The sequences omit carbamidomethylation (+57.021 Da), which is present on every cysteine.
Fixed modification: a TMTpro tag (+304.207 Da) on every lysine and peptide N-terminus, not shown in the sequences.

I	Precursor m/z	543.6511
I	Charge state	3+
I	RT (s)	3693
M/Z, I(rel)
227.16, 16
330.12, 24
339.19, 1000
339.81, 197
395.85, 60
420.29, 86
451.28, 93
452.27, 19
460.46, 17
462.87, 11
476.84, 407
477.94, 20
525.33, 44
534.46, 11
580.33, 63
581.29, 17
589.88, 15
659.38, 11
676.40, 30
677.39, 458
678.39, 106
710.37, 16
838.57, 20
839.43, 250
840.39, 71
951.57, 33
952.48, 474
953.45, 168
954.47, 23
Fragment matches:
y1 +K 451.28
y2 +E 580.33
y3 +P 677.39
y3^2 339.19
y4^2 +L 395.85
b3 +YLE 710.37
b4 +E 839.43
b4^2 420.29
b5 +L 952.48
b5^2 476.84
y1 M+1 452.27
y3 M+1 678.39
b4 M+1 840.39
b5 M+1 953.45
Best candidate: YLEELPEK, 99%
Modifications: only the fixed ones; Formula: C63[13C]14H123N11[15N]4O22; Mass error: -0.2 ppm; Intensity explained: 87%; Cleavages seen: 5 of 7; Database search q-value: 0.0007

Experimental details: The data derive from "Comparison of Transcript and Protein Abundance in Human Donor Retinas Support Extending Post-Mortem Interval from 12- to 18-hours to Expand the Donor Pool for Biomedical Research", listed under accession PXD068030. Sample: Homo sapiens. enzyme=trypsin. Which instrument and fragmentation? Orbitrap Eclipse and CID. MS2 resolution: low (0.5 m/z tolerance).